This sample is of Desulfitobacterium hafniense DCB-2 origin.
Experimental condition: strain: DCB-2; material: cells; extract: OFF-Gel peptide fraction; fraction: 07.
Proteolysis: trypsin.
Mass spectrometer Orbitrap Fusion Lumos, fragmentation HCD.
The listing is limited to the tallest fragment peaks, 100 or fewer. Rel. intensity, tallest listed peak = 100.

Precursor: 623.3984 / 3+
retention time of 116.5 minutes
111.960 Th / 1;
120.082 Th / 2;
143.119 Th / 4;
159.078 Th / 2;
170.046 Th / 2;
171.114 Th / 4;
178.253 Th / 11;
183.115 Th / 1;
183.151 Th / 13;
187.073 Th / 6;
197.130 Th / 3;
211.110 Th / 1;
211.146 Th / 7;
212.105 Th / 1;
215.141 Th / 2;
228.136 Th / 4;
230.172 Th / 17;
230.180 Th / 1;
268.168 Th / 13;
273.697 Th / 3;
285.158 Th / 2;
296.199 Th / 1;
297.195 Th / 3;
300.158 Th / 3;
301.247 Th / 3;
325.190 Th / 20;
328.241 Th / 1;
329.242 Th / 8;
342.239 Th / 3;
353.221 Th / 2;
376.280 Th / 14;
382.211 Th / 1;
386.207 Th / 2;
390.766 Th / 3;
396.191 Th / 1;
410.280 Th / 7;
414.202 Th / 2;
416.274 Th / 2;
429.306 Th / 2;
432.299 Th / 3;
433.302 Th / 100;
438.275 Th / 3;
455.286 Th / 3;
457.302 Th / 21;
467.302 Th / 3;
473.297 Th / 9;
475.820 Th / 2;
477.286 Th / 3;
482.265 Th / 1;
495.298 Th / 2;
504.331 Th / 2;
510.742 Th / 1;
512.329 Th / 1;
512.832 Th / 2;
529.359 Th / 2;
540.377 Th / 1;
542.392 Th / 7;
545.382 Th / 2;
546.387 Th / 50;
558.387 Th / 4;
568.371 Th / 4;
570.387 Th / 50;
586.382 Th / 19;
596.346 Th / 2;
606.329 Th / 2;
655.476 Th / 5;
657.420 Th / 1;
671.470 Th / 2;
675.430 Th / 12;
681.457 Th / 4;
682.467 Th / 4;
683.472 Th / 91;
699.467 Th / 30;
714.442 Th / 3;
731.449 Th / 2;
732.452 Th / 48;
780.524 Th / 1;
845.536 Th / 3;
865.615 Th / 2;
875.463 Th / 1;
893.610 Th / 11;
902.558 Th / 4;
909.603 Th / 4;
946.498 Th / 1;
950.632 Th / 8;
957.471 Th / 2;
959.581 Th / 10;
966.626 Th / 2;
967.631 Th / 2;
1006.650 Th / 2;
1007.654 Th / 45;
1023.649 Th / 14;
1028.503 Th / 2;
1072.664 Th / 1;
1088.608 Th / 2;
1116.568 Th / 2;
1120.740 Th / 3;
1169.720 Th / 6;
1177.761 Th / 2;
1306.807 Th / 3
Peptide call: [+229.1629]-VQIIP[+15.9949]LGGLGEIGK[+229.1629]
Probability: 0.45
Observed mass: 1867.173 Da
Peak assignments: {"143.119": "internal-LG-CO", "159.078": "internal-GE-CO", "171.114": "internal-LG", "187.073": "internal-GE", "228.136": "internal-LGG", "230.172": "tag ion", "273.697": "y3²⁺", "285.158": "internal-GGLG", "300.158": "internal-LGE", "301.247": "a1", "329.242": "b1", "376.280": "y1", "416.274": "y2-NH3", "429.306": "a2", "433.302": "y2", "457.302": "b2", "529.359": "y3-NH3", "542.392": "a3", "546.387": "y3", "570.387": "b3", "655.476": "a4", "657.420": "y4-H2O", "675.430": "y4", "683.472": "b4", "714.442": "y5-H2O", "732.452": "y5", "845.536": "y6", "902.558": "y7", "909.603": "b6", "959.581": "y8", "966.626": "b7", "967.631": "b7 M+1", "1023.649": "b8", "1072.664": "y9"}